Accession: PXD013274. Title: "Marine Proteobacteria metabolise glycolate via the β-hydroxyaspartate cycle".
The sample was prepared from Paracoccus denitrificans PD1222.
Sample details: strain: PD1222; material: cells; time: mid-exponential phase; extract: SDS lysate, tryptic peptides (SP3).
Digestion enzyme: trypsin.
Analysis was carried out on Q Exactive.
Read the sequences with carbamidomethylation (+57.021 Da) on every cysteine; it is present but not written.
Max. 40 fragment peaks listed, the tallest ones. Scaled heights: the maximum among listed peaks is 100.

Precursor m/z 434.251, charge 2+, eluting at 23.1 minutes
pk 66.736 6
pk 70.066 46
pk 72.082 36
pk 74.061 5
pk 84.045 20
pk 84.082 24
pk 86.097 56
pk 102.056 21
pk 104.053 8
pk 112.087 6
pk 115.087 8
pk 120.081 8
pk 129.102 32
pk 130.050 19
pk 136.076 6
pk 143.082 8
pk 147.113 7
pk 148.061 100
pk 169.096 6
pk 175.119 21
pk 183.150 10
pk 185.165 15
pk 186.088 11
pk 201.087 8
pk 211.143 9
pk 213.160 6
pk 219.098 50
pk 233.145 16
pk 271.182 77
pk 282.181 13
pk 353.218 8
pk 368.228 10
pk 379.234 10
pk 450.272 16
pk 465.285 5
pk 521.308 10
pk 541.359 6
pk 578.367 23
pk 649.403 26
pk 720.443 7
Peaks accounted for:
  148.061 y1 +E
  219.098 y2 +A
  368.228 b4
  465.285 b5 +P
  233.145 b5++
  578.367 b6 +L
  649.403 b7 +A
  720.443 b8 +A
  130.050 y1-H2O
  201.087 y2-H2O
  115.087 internal AA-CO
  143.082 internal AA
  169.096 internal AP
  183.150 internal PL-CO
  211.143 internal PL
  282.181 internal APL
  353.218 internal APLA
  379.234 internal PAPL
  450.272 internal PAPLA
  521.308 internal PAPLAA
  70.066 imm(P)
  84.045 imm(E-H2O)
  84.082 imm(K-NH3)
  86.097 imm(L/I)
  102.056 imm(E)
Ranked matches:
1. KAPAPLAAE (99%)
Mods: none | Share of listed intensity explained: 68% | Cleavages seen: 5 of 8 | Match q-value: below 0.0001 | Neutral mass: 866.487 Da